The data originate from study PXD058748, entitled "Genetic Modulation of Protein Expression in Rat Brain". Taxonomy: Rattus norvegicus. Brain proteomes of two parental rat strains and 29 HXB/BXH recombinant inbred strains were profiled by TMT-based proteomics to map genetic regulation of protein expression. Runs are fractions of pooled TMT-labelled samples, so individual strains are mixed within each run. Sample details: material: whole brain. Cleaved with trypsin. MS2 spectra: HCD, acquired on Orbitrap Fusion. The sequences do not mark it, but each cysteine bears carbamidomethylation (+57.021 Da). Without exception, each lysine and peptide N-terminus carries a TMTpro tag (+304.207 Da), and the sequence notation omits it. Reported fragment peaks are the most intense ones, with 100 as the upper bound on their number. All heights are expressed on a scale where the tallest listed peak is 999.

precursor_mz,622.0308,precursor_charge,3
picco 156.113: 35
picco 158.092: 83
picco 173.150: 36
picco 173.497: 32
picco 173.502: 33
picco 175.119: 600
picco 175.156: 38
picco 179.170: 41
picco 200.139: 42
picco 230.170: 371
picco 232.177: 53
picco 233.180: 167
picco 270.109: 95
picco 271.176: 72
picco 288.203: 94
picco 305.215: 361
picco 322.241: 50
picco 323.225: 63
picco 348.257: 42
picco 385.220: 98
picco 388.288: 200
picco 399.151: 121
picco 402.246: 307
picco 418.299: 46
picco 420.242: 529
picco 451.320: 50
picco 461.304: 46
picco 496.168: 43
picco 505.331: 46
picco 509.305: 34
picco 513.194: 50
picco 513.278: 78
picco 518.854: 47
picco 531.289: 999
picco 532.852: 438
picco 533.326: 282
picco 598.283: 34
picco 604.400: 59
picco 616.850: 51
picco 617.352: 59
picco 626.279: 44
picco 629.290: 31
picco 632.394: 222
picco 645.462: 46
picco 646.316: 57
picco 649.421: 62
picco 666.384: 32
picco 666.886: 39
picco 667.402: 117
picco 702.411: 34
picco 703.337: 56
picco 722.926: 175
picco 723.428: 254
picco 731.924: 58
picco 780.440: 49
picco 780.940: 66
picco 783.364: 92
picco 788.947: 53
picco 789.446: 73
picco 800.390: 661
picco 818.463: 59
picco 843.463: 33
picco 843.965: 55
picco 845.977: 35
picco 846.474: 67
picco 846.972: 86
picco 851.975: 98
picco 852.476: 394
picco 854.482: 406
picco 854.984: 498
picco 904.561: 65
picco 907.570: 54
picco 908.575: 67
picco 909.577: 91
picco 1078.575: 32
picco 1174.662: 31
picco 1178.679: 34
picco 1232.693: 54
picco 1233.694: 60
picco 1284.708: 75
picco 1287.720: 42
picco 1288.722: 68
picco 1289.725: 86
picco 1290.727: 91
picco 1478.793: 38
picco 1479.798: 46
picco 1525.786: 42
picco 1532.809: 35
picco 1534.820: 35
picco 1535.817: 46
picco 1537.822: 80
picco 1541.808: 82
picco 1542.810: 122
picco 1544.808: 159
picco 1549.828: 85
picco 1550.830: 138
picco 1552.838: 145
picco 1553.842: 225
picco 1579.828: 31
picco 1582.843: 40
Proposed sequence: DLVKPGDENLR - high, 99%
Mods: only the fixed ones
Monoisotopic mass: 1863.0711 Da
Share of listed intensity explained: 54%
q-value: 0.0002
From protein: GRIP1-associated protein 1 (Gripap1, Q9JHZ4)
Location: 775-785
Protein's organism: Rattus norvegicus
Order not fixed by the main ion series: none
Annotated peaks:
m/z 158.092: y1-NH3
m/z 175.119: y1
m/z 270.109: internal PGD
m/z 271.176: y2-NH3
m/z 288.203: y2
m/z 305.215: whole tag
m/z 385.220: y3-NH3
m/z 399.151: internal PGDE
m/z 402.246: y3
m/z 420.242: b1
m/z 505.331: a2
m/z 513.194: internal PGDEN
m/z 513.278: y4-H2O
m/z 531.289: y4
m/z 532.852: b4^2
m/z 533.326: b2
m/z 604.400: a3
m/z 616.850: y8^2
m/z 617.352: y8^2 M+1
m/z 626.279: internal PGDENL
m/z 629.290: y5-NH3
m/z 632.394: b3
m/z 645.462: internal LVK
m/z 646.316: y5
m/z 666.384: y9^2
m/z 666.886: y9^2 M+1
m/z 667.402: b7^2
m/z 702.411: internal KPGD
m/z 703.337: y6
m/z 722.926: y10^2
m/z 723.428: y10^2 M+1
m/z 731.924: b8^2
m/z 783.364: y7-NH3
m/z 788.947: b9^2
m/z 789.446: b9^2 M+1
m/z 800.390: y7
m/z 1232.693: y8
m/z 1233.694: y8 M+1